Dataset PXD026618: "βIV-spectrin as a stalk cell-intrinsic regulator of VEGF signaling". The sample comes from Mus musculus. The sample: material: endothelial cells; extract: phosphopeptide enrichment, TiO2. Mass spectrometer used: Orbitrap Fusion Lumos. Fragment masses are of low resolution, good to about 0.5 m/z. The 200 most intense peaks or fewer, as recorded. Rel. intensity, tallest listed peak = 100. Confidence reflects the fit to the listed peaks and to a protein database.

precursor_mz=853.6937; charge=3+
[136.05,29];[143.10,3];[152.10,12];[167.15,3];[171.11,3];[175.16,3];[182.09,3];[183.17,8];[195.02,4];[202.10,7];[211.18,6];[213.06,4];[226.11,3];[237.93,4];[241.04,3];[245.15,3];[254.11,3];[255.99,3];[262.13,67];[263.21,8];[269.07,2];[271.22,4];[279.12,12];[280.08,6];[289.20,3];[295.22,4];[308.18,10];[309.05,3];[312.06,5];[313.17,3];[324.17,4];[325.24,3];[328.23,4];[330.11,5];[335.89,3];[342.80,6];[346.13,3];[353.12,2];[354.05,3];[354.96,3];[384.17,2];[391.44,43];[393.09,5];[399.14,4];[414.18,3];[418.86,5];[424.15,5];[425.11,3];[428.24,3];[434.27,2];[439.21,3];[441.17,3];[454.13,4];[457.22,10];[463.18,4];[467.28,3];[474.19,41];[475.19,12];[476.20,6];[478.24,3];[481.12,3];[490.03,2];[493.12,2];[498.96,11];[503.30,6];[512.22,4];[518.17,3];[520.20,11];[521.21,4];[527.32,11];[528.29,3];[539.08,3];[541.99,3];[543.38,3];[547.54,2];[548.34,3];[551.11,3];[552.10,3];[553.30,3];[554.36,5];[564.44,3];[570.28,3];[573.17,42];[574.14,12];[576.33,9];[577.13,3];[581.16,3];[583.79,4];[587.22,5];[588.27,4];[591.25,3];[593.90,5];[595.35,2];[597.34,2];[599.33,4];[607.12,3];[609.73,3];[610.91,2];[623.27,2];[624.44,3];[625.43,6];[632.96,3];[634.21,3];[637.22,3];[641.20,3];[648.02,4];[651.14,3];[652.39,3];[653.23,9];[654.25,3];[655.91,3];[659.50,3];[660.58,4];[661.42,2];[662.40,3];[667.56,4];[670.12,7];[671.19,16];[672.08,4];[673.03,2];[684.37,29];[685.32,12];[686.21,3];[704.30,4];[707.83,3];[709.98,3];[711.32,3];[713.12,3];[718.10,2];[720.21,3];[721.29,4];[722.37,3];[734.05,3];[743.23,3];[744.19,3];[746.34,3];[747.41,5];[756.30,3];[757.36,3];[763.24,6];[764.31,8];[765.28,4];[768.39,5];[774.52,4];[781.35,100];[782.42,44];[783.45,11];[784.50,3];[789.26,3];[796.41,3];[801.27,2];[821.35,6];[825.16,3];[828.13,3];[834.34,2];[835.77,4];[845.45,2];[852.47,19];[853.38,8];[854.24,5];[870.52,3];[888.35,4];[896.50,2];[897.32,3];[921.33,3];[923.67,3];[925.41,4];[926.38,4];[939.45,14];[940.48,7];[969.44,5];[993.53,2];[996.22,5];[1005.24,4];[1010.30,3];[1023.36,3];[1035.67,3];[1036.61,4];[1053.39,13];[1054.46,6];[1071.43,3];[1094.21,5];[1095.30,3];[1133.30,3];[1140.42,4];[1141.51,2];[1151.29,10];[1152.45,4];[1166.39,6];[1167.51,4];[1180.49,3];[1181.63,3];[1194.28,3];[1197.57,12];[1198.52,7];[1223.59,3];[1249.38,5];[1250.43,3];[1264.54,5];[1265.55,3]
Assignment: S[Phospho]RS[Phospho]PT[Phospho]PPSAAGLGSNSAPPIPDSR (85%) / S[Phospho]RS[Phospho]PTPPS[Phospho]AAGLGSNSAPPIPDSR (10%)
The peaks do not settle the modification site.
Calculated mass: 2558.0605 Da
Precursor mass error: -0.5 ppm
Matched intensity: 39%
Backbone bonds with an ion: 10 of 23
Protein match: Calcium homeostasis endoplasmic reticulum protein (Cherp, Q8CGZ0)
Location: 824-847
Organism: Mus musculus
Measured neutral mass: 2558.059 Da
Order not fixed by the main ion series: S1-R2, S3-G11, G13-S14, S16-A17, P19-I20, P21-D22
What each peak is, taking the likeliest candidate:
ion	m/z
y7	781.35
y2	262.13
y7 isotope	782.42
y7^2+	391.44
y4	474.19
y6	684.37
b5-H3PO4	671.19
y9	939.45
y10	1053.39
y4 isotope	475.19
y6 isotope	685.32
y12	1197.57
y10^2+	527.32
y4-NH3	457.22
b11-H3PO4^2+	576.33
y12 isotope	1198.52
y9 isotope	940.48
y10 isotope	1054.46
b3-H3PO4	393.09
b11	1249.38
b5-H3PO4 isotope	672.08
b2	324.17
b2-H3PO4	226.11
b9-H3PO4	1023.36
y1	175.16
b11 isotope	1250.43